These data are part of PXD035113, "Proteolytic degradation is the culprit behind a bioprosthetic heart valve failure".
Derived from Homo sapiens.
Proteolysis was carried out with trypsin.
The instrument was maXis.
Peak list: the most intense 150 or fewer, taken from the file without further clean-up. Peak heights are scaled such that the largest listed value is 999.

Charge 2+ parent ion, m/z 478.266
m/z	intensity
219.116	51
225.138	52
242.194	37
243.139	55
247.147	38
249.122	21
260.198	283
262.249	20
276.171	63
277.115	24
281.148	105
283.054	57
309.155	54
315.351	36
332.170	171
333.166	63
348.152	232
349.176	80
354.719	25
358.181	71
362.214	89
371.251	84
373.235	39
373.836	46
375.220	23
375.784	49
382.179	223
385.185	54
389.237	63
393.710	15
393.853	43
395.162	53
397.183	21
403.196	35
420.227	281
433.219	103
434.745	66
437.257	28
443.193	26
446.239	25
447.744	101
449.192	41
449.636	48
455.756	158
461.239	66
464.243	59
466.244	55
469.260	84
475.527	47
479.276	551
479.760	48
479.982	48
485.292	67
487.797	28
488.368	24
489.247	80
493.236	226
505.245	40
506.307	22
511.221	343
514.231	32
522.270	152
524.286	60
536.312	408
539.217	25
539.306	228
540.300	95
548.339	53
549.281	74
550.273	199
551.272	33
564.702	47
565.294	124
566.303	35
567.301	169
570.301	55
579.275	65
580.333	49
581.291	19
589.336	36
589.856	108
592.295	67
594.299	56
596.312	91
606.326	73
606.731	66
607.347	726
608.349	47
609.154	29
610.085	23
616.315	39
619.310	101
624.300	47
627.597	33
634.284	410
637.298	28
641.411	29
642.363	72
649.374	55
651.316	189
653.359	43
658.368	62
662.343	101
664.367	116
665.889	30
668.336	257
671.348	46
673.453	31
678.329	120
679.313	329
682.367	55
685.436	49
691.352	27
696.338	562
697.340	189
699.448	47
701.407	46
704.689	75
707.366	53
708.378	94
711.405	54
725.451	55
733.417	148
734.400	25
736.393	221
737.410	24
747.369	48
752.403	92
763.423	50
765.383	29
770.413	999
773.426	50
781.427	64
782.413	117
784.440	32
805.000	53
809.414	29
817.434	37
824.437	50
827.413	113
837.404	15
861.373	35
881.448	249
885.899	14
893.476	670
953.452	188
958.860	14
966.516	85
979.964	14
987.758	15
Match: [+57.0215]-KYAFELK
Conf.: fair
Next best: K[+57.0215]YAFELK, speculative
Positional isomers that this scan does not fully resolve.
Neutral mass: 954.517 Da
Peaks accounted for, taking the likeliest candidate:
260.198: y2
389.237: y3
536.312: y4
607.347: y5
770.413: y6
420.227: b3
567.301: b4
696.338: b5
809.414: b6
589.336: y5-H2O
752.403: y6-H2O
403.196: b3-NH3
549.281: b4-H2O
550.273: b4-NH3
678.329: b5-H2O
679.313: b5-NH3
781.427: a6
469.260: precursor-H2O(2+)
382.179: internal-YAF
461.239: internal-AFEL
511.221: internal-YAFE
551.272: b4-NH3+i
608.349: y5+i
697.340: b5+i